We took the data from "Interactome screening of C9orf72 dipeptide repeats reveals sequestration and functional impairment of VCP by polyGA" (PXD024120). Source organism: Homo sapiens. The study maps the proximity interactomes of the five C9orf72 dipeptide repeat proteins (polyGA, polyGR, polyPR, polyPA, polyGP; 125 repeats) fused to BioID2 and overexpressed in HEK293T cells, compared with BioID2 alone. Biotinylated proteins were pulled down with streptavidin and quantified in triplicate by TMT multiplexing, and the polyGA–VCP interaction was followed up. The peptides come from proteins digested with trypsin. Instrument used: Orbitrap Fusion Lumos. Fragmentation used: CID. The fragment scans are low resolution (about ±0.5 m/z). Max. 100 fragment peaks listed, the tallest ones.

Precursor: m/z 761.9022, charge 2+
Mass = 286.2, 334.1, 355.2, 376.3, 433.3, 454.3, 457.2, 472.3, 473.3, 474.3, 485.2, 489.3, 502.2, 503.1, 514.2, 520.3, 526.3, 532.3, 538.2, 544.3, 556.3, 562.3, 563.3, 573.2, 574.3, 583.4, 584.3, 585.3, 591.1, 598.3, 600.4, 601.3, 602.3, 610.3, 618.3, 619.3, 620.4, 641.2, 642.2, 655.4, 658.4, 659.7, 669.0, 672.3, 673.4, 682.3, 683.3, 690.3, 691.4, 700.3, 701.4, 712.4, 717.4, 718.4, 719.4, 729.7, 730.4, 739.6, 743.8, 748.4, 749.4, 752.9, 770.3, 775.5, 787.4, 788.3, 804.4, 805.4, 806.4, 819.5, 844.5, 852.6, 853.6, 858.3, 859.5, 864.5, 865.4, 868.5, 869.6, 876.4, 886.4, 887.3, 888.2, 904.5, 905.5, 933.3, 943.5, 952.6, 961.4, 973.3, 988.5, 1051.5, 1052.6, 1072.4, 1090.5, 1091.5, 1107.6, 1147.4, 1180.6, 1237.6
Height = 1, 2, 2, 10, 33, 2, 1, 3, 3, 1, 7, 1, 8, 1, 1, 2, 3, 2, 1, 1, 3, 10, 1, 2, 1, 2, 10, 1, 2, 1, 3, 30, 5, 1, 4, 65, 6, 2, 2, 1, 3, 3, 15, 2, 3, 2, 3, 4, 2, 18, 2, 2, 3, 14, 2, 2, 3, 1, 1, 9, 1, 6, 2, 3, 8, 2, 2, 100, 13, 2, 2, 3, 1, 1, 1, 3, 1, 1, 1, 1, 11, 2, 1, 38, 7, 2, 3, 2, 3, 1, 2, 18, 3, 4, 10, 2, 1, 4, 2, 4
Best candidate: VSVGEFVGEGEGK[+229.1629] (confidence 99%)
Mods: a TMT 6/10/11-plex tag on K13 | Molecular formula: C64[13C]4H108N15[15N]O23 | Calculated mass: 1521.7878 Da | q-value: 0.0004 | Protein match: Double-stranded RNA-binding protein Staufen homolog 1 (STAU1, O95793) | Protein positions: 220-232 | Taxon: Homo sapiens | Precursor neutral mass: 1521.790 Da | Residues whose order the peaks leave open: none
Fragment assignments: y1 +K[+229.1629] = 376.3, y2 +G = 433.3, y3 +E = 562.3, y4 +G = 619.3, y5 +E = 748.4, y6 +G = 805.4, y7 +V = 904.5, y8 +F = 1051.5, y8^2 = 526.3, y9 +E = 1180.6, y10 +G = 1237.6, y11^2 +V = 669.0, y12^2 +S = 712.4, b5 = 472.3, b7 +FV = 718.4, b8 +G = 775.5, b10 +EG = 961.4, b11 +E = 1090.5, b12 +G = 1147.4, y5-H2O = 730.4, y6-H2O = 787.4, b5-H2O = 454.3, b7-H2O = 700.3, b10-H2O = 943.5, b11-H2O = 1072.4, a7 = 690.3, b6-H2O or y4-H2O = 601.3, b9-H2O or y7-H2O = 886.4, precursor-H2O^2 = 752.9, y3 M+1 = 563.3, y4 M+1 = 620.4, b7-H2O M+1 = 701.4, b7 M+1 = 719.4, y5 M+1 = 749.4, y6-H2O M+1 = 788.3, y6 M+1 = 806.4, y7 M+1 = 905.5, y8 M+1 = 1052.6, b11 M+1 = 1091.5